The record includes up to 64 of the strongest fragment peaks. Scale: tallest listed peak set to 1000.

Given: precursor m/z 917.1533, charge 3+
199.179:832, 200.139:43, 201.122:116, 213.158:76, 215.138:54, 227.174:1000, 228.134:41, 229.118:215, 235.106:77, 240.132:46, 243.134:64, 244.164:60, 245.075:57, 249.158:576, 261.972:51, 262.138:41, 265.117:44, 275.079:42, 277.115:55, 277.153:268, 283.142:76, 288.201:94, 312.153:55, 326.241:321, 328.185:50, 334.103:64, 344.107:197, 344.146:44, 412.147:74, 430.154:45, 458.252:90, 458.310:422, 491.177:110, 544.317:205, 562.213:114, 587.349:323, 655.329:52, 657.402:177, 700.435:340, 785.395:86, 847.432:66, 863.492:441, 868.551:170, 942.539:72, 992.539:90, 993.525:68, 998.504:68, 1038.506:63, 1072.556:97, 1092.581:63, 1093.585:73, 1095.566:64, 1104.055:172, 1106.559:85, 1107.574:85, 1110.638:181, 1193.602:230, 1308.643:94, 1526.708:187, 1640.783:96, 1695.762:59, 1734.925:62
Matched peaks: 288.20 = y2+ +IR, 458.31 = y4+ +GL, 587.35 = y5+ +E, 700.44 = y6+ +L, 863.49 = y7+ +Y, 992.54 = y8+ +E, 1193.60 = y10+ +SN, 1308.64 = y11+ +D, 1526.71 = y13+ +SM, 998.50 = y17++, 227.17 = b2+ +LL, 326.24 = b3+ +V, 1110.64 = b10+, 199.18 = a2+, 201.12 = internal-LS, 213.16 = internal-LV, 215.14 = internal-LE-CO, 229.12 = internal-LD, 243.13 = internal-LE, 245.08 = internal-DE, 249.16 = internal-YL-CO, 277.15 = internal-YL, 328.19 = internal-VLD, 334.10 = internal-SMD
Candidate: LLVLDEADKLLSMDSNEYLEGLIR [high, 99%]
Chemical formula: C121H201N29O41S; Matched intensity: 66%; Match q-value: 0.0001; Protein: RNA helicase (TRIADDRAFT_51339, B3RIJ4); Location: 196-219; Order taken from the database: L4-A7, D8-L10, S12-M13, S15-N16, G21-L22, I23-R24

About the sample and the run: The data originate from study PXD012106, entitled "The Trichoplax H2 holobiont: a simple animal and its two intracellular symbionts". The specimen is from Trichoplax sp. H2. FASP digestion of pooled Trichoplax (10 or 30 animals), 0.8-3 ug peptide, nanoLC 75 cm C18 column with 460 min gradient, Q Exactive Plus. Sample conditions: material: whole animals. Protein cleavage by trypsin. These are HCD spectra.